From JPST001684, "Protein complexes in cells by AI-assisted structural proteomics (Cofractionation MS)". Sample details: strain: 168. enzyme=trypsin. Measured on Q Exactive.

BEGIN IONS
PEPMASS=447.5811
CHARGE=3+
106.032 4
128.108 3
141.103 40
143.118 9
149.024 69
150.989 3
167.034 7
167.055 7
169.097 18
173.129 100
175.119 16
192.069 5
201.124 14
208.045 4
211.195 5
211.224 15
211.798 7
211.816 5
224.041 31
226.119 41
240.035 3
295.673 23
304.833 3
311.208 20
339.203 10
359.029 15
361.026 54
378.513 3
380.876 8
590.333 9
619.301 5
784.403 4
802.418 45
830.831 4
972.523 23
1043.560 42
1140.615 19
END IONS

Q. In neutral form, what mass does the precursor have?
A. The value is 1339.721 Da, the product of (m/z − 1.00728) and 3.

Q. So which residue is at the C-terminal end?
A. R = arginine.

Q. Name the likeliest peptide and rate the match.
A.
  SLPAGIPDGTTRR (99%)

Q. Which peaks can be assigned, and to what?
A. 175.119 y1 | 590.333 y5 | 295.673 y5(2+) | 802.418 y7 | 972.523 y9 | 1043.560 y10 | 1140.615 y11 | 380.876 y11(3+) | 201.124 b2 | 784.403 y7-18 | 173.129 a2 | 141.103 internal PA-28 | 169.097 internal PA | 226.119 internal PAG | 339.203 internal LPAG